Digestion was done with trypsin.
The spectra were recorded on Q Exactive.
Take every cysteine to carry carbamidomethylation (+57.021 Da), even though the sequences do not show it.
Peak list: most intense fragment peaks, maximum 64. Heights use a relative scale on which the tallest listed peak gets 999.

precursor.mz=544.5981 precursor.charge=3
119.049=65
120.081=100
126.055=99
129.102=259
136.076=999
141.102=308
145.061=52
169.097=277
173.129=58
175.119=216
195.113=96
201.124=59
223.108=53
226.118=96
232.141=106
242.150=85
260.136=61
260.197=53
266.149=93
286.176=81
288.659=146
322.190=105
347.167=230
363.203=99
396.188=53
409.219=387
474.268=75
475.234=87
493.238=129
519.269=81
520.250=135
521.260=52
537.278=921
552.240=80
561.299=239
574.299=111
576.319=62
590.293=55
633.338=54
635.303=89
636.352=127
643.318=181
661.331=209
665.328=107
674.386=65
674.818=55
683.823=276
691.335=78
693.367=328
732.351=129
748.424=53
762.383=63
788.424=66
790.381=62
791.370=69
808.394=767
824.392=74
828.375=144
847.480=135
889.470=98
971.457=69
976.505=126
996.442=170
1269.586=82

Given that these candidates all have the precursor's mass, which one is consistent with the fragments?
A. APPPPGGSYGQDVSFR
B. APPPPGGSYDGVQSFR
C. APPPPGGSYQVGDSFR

Result: B, APPPPGGSYDGVQSFR.

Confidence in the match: 99%
Ion assignments: 120.08 -> imm F, 136.08 -> imm Y, 141.10 -> a2, 145.06 -> int GS, 169.10 -> b2, 175.12 -> y1, 195.11 -> int PP, 260.14 -> y4-H2O²⁺, 266.15 -> b3, 322.19 -> y2, 363.20 -> b4, 396.19 -> y7-NH3²⁺, 409.22 -> y3, 493.24 -> int PPPGGS, 519.27 -> y4-H2O, 520.25 -> y4-NH3, 537.28 -> y4, 574.30 -> b7, 633.34 -> a8, 636.35 -> y5, 643.32 -> b8-H2O, 661.33 -> b8, 674.82 -> y13-H2O²⁺, 683.82 -> y13²⁺, 693.37 -> y6, 732.35 -> y14²⁺, 790.38 -> y7-H2O, 791.37 -> y7-NH3, 808.39 -> y7, 824.39 -> b9, 971.46 -> y8, 996.44 -> b11, 1269.59 -> y12
Probable second peptide in the scan: ISTNISGELR (2+, m/z 545.30): 201.12 -> b2, 474.27 -> y4, 561.30 -> y5, 674.39 -> y6, 788.42 -> y7, 889.47 -> y8, 976.51 -> y9